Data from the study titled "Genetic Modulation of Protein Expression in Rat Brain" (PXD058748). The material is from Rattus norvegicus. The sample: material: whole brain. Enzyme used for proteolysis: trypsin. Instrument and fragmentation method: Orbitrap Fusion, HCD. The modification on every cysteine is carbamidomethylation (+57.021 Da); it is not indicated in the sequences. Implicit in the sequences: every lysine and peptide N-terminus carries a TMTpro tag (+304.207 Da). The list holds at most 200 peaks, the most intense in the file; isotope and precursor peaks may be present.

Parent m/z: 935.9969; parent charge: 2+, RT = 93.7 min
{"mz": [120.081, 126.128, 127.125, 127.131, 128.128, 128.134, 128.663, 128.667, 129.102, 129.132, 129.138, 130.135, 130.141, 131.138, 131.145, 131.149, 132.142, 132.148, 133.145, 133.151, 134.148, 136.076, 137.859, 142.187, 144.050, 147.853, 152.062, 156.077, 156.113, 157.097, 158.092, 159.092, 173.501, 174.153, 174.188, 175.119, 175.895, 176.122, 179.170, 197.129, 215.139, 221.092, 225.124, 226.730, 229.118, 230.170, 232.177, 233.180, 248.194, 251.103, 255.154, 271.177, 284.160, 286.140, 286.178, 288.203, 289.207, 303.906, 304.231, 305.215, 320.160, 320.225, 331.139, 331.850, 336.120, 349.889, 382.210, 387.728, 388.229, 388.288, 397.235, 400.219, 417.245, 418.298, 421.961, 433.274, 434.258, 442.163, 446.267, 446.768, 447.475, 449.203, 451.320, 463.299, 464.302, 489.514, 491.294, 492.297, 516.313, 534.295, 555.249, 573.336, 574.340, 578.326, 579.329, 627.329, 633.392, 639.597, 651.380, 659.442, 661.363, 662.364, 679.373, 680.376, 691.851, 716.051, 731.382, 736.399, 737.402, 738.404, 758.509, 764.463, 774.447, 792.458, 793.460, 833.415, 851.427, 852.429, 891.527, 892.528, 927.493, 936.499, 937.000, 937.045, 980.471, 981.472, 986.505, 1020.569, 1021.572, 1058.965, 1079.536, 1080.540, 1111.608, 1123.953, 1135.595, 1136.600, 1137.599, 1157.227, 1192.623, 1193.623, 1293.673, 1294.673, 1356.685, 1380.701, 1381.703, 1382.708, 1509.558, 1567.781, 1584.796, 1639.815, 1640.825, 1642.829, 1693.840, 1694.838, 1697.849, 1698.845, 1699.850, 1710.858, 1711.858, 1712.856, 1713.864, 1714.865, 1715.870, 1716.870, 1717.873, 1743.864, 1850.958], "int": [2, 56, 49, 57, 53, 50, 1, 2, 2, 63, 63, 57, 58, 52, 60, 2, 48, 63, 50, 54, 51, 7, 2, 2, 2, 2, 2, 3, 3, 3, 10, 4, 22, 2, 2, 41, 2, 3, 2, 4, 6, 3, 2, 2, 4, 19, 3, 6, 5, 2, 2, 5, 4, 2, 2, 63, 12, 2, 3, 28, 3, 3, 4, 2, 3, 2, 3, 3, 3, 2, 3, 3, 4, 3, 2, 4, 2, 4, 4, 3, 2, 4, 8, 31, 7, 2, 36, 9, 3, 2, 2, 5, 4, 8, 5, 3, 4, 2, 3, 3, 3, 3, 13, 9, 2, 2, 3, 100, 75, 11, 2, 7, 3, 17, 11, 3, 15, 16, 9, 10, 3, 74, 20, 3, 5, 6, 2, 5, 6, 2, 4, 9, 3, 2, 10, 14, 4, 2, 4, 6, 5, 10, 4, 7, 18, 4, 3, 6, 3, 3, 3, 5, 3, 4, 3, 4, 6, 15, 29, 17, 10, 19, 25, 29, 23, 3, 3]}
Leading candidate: WSTLVEDYGVELR (near certain)
PTMs: only the fixed ones
Mass error: -0.3 ppm
Cleavages seen: 12 of 12
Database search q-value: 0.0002
Observed mass: 1869.979 Da
Annotated peaks: 736.399 (y6), 737.402 (y6 isotope), 129.132 (reporter), 132.148 (reporter), 129.138 (reporter), 288.203 (y2), 131.145 (reporter), 130.141 (reporter), 130.135 (reporter), 127.131 (reporter), 126.128 (reporter), 133.151 (reporter), 128.128 (reporter), 131.138 (reporter), 134.148 (reporter), 128.134 (reporter), 133.145 (reporter), 127.125 (reporter), 132.142 (reporter), 175.119 (y1), 491.294 (b1), 463.299 (a1), 305.215 (whole tag), 792.458 (b4), 852.429 (y7 isotope), 851.427 (y7), 1136.600 (b7 isotope), 679.373 (b3), 289.207 (y2 isotope), 738.404 (y6 2nd isotope), 793.460 (b4 isotope), 158.092 (y1-NH3), 1135.595 (b7), 892.528 (b5 isotope), 492.297 (b1 isotope), 680.376 (b3 isotope), 891.527 (b5), 578.326 (b2), 1380.701 (y12), 136.076 (Y immonium), 464.302 (a1 isotope), 764.463 (a4), 215.139 (int TL), 981.472 (y8 isotope), 271.177 (y2-NH3), 573.336 (y5), 579.329 (b2 isotope), 980.471 (y8), 1293.673 (y11), 1020.569 (b6), 159.092 (W immonium), 449.203 (int YGVE), 417.245 (y3), 229.118 (int VE), 1192.623 (y10), 1079.536 (y9), 197.129 (int TL-H2O), 1137.599 (b7 2nd isotope), 320.160 (int YGV), 221.092 (int YG), 176.122 (y1 isotope), 774.447 (b4-H2O), 661.363 (b3-H2O), 157.097 (int GV), 336.120 (int DYG), 400.219 (y3-NH3), 833.415 (y7-H2O), 651.380 (a3), 516.313 (y4), 129.102 (int GV-CO), 286.140 (int GVE), 131.149 (reporter)